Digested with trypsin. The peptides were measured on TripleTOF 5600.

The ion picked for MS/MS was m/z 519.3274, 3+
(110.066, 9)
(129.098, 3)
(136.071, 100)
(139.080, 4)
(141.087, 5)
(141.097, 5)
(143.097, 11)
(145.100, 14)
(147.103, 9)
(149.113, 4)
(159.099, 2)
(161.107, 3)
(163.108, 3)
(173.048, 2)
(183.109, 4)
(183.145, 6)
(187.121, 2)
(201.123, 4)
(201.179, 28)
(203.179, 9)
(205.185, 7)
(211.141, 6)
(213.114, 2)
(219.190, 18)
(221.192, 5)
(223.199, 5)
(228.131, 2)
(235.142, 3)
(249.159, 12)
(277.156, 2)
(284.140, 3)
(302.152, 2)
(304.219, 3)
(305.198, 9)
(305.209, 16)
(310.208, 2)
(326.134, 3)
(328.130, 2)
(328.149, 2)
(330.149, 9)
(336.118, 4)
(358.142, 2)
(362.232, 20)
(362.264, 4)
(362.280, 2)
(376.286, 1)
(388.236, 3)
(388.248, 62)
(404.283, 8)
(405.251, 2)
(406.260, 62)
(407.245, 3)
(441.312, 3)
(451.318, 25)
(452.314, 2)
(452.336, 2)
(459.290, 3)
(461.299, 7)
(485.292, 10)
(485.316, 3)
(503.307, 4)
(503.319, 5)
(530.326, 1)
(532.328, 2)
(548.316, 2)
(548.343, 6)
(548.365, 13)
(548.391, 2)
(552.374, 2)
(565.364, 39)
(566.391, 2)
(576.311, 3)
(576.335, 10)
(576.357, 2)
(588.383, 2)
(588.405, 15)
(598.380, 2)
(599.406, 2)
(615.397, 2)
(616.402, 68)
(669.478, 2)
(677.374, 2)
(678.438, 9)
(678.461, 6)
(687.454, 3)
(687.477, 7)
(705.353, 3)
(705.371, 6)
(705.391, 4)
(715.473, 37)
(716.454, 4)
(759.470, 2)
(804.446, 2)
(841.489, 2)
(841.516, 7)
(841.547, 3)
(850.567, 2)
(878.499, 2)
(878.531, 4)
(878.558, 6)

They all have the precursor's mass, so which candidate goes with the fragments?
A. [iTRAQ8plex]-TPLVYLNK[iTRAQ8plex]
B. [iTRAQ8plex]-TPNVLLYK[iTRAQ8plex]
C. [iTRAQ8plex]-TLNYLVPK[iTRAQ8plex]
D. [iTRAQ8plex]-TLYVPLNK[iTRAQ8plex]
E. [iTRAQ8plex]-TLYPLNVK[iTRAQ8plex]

Final answer: A, [iTRAQ8plex]-TPLVYLNK[iTRAQ8plex]. Matched b and y ion counts: 9 for A, 3 for B, 3 for C, 6 for D and 2 for E.

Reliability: 99%
Peak identities: {"b1": 406.26, "y1": 451.32, "b2": 503.31, "y2-NH3": 548.34, "y2": 565.36, "a3": 588.41, "b3-H2O": 598.38, "b3": 616.40, "y3": 678.44, "b4": 715.47, "y4": 841.52, "b5": 878.53}